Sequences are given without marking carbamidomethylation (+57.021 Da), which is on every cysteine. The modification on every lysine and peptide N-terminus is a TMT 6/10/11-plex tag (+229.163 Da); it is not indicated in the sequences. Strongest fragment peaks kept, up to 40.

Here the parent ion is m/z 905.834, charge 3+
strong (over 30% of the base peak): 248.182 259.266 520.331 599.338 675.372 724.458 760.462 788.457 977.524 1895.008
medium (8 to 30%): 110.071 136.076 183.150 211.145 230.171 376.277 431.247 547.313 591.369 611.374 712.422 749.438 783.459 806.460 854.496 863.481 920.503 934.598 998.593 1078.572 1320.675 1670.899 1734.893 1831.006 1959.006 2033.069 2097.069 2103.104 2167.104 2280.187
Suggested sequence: VAM[Oxidation]QIPLVGQLGGQTGGGGGTAGSK (prob. 0.99)
Modifications: oxidation on M3; Elemental formula: C110[13C]8H201N31[15N]2O37S; Share of listed intensity explained: 51%; Bond coverage: 15 of 24
Interpreted peaks:
788.457 → b5
675.372 → b4
724.458 → b5-CH4SO
520.331 → y3
977.524 → y10
760.462 → a5
611.374 → b4-CH4SO
230.171 → whole tag
1078.572 → y11
591.369 → y4
998.593 → b7
547.313 → b3
376.277 → y1
920.503 → y9
1831.006 → y19
806.460 → y7
749.438 → y6
863.481 → y8
1320.675 → y14
934.598 → b7-CH4SO

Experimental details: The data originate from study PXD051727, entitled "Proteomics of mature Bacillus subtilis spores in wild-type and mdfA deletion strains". Taxonomy: Bacillus subtilis PY79. Sample conditions: strain: PY79; material: mature spores; extract: high pH reversed-phase peptide fraction; fraction: 7. Digestion was done with trypsin. Note that the instrument was Orbitrap Fusion.